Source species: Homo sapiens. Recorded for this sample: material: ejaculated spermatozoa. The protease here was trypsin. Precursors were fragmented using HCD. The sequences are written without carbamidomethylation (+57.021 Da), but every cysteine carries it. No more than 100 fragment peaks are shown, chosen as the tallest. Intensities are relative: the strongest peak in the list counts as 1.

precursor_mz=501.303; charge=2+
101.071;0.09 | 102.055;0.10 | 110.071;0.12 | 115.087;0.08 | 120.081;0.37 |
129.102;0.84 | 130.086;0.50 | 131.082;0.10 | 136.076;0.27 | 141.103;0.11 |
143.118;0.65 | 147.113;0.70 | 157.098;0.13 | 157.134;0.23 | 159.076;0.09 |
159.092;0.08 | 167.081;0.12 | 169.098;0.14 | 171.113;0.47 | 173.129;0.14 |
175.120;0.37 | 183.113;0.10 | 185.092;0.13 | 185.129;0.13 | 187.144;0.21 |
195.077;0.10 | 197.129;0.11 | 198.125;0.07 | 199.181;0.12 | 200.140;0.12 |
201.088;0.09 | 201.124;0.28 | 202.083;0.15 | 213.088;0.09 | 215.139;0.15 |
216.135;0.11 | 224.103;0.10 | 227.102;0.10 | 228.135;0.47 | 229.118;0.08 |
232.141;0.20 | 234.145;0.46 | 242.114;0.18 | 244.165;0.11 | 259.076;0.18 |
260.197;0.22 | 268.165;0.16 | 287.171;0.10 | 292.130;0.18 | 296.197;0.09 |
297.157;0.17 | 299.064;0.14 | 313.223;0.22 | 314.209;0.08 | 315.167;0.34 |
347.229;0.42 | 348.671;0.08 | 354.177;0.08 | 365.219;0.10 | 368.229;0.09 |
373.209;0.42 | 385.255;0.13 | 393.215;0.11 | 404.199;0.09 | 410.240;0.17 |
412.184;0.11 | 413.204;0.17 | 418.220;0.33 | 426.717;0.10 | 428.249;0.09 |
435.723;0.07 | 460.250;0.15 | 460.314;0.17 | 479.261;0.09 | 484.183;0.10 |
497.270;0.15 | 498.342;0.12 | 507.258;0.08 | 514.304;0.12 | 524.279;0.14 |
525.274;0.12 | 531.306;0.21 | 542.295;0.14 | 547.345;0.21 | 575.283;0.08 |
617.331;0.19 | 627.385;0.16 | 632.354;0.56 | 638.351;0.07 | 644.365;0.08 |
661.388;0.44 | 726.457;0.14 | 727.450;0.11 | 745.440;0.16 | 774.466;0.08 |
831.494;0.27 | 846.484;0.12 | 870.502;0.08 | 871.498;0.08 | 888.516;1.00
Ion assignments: 147.113 [y1] | 234.145 [y2] | 347.229 [y3] | 460.314 [y4] | 547.345 [y5] | 661.388 [y6] | 774.466 [y7] | 831.494 [y8] | 888.516 [y9] | 171.113 [b2] | 228.135 [b3] | 542.295 [b6] | 129.102 [y1-H2O] | 130.086 [y1-NH3] | 216.135 [y2-H2O] | 644.365 [y6-NH3] | 870.502 [y9-H2O] | 871.498 [y9-NH3] | 524.279 [b6-H2O] | 638.351 [b7-NH3] | 143.118 [a2] | 200.140 [a3] | 296.197 [int. SLL-H2O] | 297.157 [int. INS-H2O] | 314.209 [int. SLL] | 315.167 [int. INS] | 428.249 [int. INSL]
What it could be:
  IGGINSLLSK - 99%
Elemental formula: C44H80N12O14 | Monoisotopic mass: 1000.5917 Da | Organism: Homo sapiens | Order not shown by the fragments: none